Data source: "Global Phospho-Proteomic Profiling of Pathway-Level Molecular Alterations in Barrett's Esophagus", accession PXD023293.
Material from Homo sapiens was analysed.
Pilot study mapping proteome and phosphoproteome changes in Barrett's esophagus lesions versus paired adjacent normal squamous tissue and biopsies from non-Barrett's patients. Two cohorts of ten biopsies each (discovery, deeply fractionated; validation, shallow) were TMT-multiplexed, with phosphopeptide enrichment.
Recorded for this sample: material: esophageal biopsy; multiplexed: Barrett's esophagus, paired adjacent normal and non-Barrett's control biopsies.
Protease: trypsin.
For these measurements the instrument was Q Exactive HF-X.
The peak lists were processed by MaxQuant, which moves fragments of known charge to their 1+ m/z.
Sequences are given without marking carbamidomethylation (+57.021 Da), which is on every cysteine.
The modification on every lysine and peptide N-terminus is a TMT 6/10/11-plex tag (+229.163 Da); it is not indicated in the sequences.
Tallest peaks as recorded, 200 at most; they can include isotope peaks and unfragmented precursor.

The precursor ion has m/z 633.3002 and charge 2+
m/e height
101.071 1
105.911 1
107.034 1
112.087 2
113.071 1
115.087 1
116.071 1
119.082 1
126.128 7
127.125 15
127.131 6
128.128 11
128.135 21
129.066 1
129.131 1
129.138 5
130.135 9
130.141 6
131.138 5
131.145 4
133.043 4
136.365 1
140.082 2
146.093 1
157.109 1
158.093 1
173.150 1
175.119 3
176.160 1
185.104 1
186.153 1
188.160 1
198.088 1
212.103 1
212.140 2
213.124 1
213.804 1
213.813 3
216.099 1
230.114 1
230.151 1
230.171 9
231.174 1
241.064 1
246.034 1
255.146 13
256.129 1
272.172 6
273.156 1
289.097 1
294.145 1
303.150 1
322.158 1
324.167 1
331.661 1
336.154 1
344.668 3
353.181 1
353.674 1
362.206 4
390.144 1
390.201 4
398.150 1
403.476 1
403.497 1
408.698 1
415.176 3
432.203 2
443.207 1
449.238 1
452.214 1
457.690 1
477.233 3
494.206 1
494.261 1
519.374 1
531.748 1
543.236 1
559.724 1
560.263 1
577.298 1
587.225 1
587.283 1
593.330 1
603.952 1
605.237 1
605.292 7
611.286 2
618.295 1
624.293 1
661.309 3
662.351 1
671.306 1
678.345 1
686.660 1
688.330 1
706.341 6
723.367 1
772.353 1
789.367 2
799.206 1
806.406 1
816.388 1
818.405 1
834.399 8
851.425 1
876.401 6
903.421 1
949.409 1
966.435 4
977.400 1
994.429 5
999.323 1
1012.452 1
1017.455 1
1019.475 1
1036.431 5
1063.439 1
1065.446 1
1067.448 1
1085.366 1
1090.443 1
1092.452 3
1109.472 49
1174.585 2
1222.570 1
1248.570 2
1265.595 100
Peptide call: CSQTQCPR
Confidence: 99%
PTMs: only the fixed ones; Formula: C46[13C]4H85N16[15N]O17S2; Calculated mass: 1264.5855 Da; Precursor error: +0.2 ppm; Matched intensity: 73%; Backbone bonds with an ion: 7 of 7; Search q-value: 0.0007; From protein: Protein PML (PML, P29590); Position in protein: 479-486; Taxon: Homo sapiens; Measured neutral mass: 1264.586 Da; Order taken from the database: none
Explained peaks: 101.07: immonium Q, 112.09: immonium R-NH3, 126.13: reporter, 127.13: reporter, 127.13: reporter, 128.13: reporter, 128.14: reporter, 129.13: reporter, 129.14: reporter, 130.14: reporter, 130.14: reporter, 131.14: reporter, 131.15: reporter, 133.04: immonium C(cam), 157.11: y1-H2O, 158.09: y1-NH3, 175.12: y1, 230.17: intact tag, 231.17: intact tag 13C, 255.15: y2-NH3, 272.17: y2, 362.21: a1, 390.14: int(TQC), 390.20: b1, 415.18: y3-NH3, 432.20: y3, 449.24: a2, 477.23: b2, 543.24: y4-NH3, 560.26: y4, 577.30: a3, 587.28: b3-H2O, 605.29: b3, 624.29: precursor-H2O(2+), 661.31: y5, 678.35: a4, 688.33: b4-H2O, 706.34: b4, 789.37: y6, 806.41: a5, 816.39: b5-H2O, 834.40: b5, 876.40: y7, 966.44: a6, 977.40: b6-NH3, 994.43: b6, 1265.60: precursor